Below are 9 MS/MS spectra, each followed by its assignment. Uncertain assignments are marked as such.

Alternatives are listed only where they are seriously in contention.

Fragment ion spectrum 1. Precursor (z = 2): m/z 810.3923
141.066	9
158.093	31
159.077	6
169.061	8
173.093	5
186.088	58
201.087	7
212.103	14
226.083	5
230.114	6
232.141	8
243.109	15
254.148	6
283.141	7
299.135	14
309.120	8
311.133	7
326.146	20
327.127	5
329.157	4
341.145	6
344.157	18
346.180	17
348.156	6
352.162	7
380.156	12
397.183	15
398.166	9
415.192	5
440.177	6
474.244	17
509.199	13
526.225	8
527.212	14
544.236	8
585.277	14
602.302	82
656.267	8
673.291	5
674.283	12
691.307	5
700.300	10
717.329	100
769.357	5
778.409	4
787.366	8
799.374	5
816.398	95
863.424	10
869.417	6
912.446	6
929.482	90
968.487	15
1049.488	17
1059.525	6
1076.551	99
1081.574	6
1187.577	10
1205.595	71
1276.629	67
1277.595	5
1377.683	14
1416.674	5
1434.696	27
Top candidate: no confident match

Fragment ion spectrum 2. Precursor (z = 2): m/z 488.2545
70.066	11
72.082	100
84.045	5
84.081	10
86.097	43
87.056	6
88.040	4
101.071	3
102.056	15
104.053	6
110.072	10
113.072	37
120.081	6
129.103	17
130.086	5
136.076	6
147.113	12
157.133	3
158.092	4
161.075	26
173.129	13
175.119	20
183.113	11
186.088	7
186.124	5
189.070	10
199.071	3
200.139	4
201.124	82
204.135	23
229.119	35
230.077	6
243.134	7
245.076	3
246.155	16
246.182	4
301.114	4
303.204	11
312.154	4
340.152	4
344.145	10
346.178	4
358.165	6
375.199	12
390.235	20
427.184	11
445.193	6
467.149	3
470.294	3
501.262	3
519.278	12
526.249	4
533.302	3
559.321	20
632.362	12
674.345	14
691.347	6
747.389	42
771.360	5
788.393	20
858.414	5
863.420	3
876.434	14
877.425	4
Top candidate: VEDLESVGK 99%
Mods: none
Molecular formula: C41H70N10O17
Bonds covered: 8 of 8
Taxon: Homo sapiens
Peak identities:
147.113  y1
204.135  y2
303.204  y3
390.235  y4
519.278  y5
632.362  y6
747.389  y7
876.434  y8
229.119  b2
344.145  b3
129.103  y1-H2O
130.086  y1-NH3
186.124  y2-H2O
501.262  y5-H2O
858.414  y8-H2O
201.124  a2
243.134  int. LE
245.076  int. ED
445.193  int. DLES
72.082  V immonium
84.045  E-H2O immonium
84.081  K-NH3 immonium
86.097  L/I immonium
88.040  D immonium
102.056  E immonium

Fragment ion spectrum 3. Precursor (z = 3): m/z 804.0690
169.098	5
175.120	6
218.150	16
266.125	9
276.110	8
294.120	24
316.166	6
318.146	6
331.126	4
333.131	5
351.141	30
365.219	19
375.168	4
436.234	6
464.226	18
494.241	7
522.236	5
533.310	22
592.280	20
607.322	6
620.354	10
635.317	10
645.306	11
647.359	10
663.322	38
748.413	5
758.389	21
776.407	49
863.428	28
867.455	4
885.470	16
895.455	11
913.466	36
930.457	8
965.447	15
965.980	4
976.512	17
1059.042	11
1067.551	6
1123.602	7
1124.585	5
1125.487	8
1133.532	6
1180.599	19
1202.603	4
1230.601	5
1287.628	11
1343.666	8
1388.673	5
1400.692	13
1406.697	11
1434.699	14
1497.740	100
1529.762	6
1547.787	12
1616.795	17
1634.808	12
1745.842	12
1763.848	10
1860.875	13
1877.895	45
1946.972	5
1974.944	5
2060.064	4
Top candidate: [+27.9949]-QHGIQALHPGYGFLSENPAFAK 90%
Mods: formylation on the N-terminus
Molecular formula: C111H160N30O31
Bonds covered: 19 of 21
Taxon: Sordaria macrospora
Peak identities:
218.150  y2
365.219  y3
533.310  y5
863.428  y8
976.512  y9
1180.599  y11
1343.666  y12
1400.692  y13
1497.740  y14
1946.972  y18
2060.064  y19
1059.042  y20 2+
294.120  b2
351.141  b3
464.226  b4
592.280  b5
663.322  b6
776.407  b7
913.466  b8
1230.601  b11
1287.628  b12
1434.699  b13
1547.787  b14
1634.808  b15
1763.848  b16
1877.895  b17
1974.944  b18
276.110  b2-H2O
333.131  b3-H2O
645.306  b6-H2O
758.389  b7-H2O
895.455  b8-H2O
635.317  b12-H2O 2+
1529.762  b14-H2O
1616.795  b15-H2O
1745.842  b16-H2O
1860.875  b17-NH3
266.125  a2
436.234  a4
748.413  a7
885.470  a8
1202.603  a11
1406.697  a13
169.098  int. PA
316.166  int. PAF
318.146  int. PGY
331.126  int. SEN
375.168  int. PGYG
522.236  int. PGYGF

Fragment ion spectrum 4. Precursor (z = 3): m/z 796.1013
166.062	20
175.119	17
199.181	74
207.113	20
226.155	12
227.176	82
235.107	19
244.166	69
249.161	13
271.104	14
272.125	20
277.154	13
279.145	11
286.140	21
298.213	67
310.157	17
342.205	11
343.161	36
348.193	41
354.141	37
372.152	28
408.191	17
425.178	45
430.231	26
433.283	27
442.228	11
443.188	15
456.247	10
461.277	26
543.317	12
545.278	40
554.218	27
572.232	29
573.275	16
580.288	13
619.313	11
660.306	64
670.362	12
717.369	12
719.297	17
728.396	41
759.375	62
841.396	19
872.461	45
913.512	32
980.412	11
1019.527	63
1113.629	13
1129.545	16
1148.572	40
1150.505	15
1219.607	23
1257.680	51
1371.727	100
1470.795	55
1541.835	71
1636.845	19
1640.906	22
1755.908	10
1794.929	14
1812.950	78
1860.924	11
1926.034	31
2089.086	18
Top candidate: LLAYLGDVAVNGSSIK[+57.0215]GQIGEPK 75%
Peak identities:
244.166  y2
430.231  y4
543.317  y5
728.396  y7
913.512  y8
1113.629  y10
1257.680  y12
1371.727  y13
1470.795  y14
1541.835  y15
1640.906  y16
1812.950  y18
1926.034  y19
2089.086  y20
227.176  b2
298.213  b3
461.277  b4
226.155  y2-H2O
1794.929  y18-H2O
199.181  a2
433.283  a4
207.113  int. AY-CO
235.107  int. AY
249.161  int. YL-CO
272.125  int. GDV
277.154  int. YL
286.140  int. LGD
343.161  int. GDVA
348.193  int. LAY

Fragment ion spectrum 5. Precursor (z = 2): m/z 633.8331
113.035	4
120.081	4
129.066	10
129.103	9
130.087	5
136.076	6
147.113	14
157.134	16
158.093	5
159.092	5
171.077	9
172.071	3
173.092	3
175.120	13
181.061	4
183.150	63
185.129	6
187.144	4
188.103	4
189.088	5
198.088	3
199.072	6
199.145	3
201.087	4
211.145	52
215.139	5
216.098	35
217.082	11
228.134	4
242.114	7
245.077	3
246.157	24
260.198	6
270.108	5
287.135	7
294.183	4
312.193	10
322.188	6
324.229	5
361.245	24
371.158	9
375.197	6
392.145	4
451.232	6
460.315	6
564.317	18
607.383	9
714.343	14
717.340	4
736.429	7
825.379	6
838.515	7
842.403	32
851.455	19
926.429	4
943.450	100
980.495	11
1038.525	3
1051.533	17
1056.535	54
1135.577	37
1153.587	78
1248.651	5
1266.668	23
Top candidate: LPLTQD[-18.0106]EIEAR 75%; or LPLTQDE[-18.0106]IEAR 10%
Positional isomers that this scan does not fully resolve.
Taxon: Sordaria macrospora
Peak identities (first sequence):
175.120  y1
246.157  y2
375.197  y3
714.343  y6
842.403  y7
943.450  y8
1056.535  y9
1153.587  y10
211.145  b2
324.229  b3
158.093  y1-NH3
825.379  y7-NH3
926.429  y8-NH3
1038.525  y9-H2O
1135.577  y10-H2O
183.150  a2
1266.668  p
173.092  int. EA-CO
187.144  int. LT-CO
201.087  int. EA
215.139  int. LT
294.183  int. PLT-H2O
312.193  int. PLT

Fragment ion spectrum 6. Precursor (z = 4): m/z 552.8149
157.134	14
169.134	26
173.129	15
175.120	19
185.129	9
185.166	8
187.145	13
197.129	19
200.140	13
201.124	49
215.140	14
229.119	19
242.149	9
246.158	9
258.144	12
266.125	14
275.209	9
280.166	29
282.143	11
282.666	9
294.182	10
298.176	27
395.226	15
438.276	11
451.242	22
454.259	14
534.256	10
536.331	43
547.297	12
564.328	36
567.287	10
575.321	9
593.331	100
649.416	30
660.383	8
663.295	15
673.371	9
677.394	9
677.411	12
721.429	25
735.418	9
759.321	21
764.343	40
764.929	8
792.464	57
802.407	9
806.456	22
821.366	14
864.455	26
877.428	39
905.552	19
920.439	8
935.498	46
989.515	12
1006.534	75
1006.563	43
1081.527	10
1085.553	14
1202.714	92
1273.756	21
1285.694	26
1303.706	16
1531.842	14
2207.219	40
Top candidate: HQK[+57.0215]IIEEAPVTIAKPTTFK 65%; or [+57.0215]-HQKIIEEAPVTIAKPTTFK 10%
Positional isomers that this scan does not fully resolve.
Peak identities (first sequence):
294.182  y2
395.226  y3
593.331  y5
721.429  y6
792.464  y7
905.552  y8
1202.714  y11
1273.756  y12
1531.842  y14
266.125  b2
451.242  b3
564.328  b4
282.666  b4 2+
677.411  b5
806.456  b6
935.498  b7
1006.534  b8
1303.706  b11
575.321  y5-H2O
547.297  b4-NH3
660.383  b5-NH3
989.515  b8-NH3
1285.694  b11-H2O
735.418  b13-H2O 2+
536.331  a4
649.416  a5
157.134  int. IA-CO
169.134  int. PV-CO
173.129  int. VT-CO
185.129  int. IA
187.145  int. TI-CO
197.129  int. PV
200.140  int. AK
201.124  int. VT
215.140  int. TI
280.166  int. PVT-H2O
298.176  int. PVT

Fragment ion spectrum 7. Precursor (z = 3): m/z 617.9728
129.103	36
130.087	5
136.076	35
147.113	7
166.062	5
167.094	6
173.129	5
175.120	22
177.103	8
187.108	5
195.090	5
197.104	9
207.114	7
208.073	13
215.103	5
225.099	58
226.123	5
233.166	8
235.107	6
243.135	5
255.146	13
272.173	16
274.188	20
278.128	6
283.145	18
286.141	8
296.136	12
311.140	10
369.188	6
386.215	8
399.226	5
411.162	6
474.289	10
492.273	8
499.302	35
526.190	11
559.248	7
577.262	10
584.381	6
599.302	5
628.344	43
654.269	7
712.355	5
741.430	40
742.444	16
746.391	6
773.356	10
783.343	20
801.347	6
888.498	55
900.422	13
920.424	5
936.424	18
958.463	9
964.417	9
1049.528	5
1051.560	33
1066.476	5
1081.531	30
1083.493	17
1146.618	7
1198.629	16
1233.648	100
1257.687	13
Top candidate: SHADDKFYFLELNPR 99%
Mods: none
Molecular formula: C85H122N22O25
Bonds covered: 13 of 14
Taxon: Sordaria macrospora
Peak identities:
175.120  y1
272.173  y2
386.215  y3
499.302  y4
628.344  y5
741.430  y6
888.498  y7
1051.560  y8
1198.629  y9
225.099  b2
296.136  b3
411.162  b4
526.190  b5
801.347  b7
964.417  b8
255.146  y2-NH3
369.188  y3-NH3
278.128  b3-H2O
783.343  b7-H2O
197.104  a2
773.356  a7
936.424  a8
243.135  int. LE
283.145  int. FY-CO
311.140  int. FY
136.076  Y immonium

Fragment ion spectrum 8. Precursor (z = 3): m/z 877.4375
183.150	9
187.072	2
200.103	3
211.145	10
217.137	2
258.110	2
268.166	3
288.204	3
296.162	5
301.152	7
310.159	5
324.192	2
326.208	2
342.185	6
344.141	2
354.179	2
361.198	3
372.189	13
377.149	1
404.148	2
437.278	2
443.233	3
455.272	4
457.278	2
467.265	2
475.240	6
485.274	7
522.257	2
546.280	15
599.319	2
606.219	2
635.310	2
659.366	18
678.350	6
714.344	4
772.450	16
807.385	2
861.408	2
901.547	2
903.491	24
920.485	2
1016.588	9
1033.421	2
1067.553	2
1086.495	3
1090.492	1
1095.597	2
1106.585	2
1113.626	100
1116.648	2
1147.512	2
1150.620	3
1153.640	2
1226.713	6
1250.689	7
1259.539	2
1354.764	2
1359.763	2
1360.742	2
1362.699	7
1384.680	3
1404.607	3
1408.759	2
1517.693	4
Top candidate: TAQAINDFNN[+0.9840]GEQLPLMILANWR 85%; or TAQAINDFN[+0.9840]NGEQLPLMILANWR 15%
Positional isomers that this scan does not fully resolve.
Mods: deamidation on N10
Molecular formula: C116H180N32O36S
Bonds covered: 17 of 22
Taxon: Sordaria macrospora
Peak identities (first sequence):
361.198  y2
475.240  y3
546.280  y4
659.366  y5
772.450  y6
903.491  y7
1113.626  y9
1226.713  y10
1354.764  y11
301.152  b3
372.189  b4
485.274  b5
599.319  b6
714.344  b7
861.408  b8
1090.492  b10
1147.512  b11
1404.607  b13
1517.693  b14
354.179  b4-H2O
467.265  b5-H2O
457.278  a5
183.150  int. LP-CO
187.072  int. GE
200.103  int. AQ
211.145  int. LP
258.110  int. EQ
342.185  int. PLM
377.149  int. NDF
455.272  int. LPLM

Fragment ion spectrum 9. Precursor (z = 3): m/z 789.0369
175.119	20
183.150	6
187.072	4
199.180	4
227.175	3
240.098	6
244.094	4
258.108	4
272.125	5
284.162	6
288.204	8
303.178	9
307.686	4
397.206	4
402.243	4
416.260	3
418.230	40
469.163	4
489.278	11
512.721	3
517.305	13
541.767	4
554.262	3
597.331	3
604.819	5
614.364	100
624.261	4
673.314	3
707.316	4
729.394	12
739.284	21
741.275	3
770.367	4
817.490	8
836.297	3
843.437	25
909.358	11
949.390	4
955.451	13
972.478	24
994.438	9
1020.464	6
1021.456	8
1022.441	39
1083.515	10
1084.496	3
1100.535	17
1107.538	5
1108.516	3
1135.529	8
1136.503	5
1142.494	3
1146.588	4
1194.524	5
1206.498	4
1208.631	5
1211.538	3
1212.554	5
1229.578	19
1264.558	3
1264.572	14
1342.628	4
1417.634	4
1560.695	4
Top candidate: MSVDSKTC[+57.0215]LLEQENDPTQLR as its M+1 isotope 99%
Mods: carbamidomethylation on C8
Molecular formula: C96H162N28O37S2
Bonds covered: 10 of 19
Taxon: Sordaria macrospora
Peak identities:
175.119  y1
288.204  y2
416.260  y3
517.305  y4
614.364  y5
307.686  y5 2+
729.394  y6
843.437  y7
972.478  y8
1100.535  y9
1229.578  y10
1264.572  b11
597.331  y5-NH3
955.451  y8-NH3
1083.515  y9-NH3
541.767  y9-H2O 2+
1212.554  y10-NH3
1108.516  y19-NH3 2+
199.180  int. LL-CO
227.175  int. LL
240.098  int. EQ-H2O
244.094  int. EN
258.108  int. EQ

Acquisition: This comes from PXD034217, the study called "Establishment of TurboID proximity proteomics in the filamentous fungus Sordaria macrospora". Species of origin: Sordaria macrospora. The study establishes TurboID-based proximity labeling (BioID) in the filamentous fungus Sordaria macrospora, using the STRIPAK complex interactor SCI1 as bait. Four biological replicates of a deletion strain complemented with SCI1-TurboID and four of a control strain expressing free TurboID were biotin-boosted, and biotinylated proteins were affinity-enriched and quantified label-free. Protein digestion was performed with trypsin. The mass spectrometer used for acquisition was Q Exactive HF. The peak lists were processed by MaxQuant, which moves fragments of known charge to their 1+ m/z.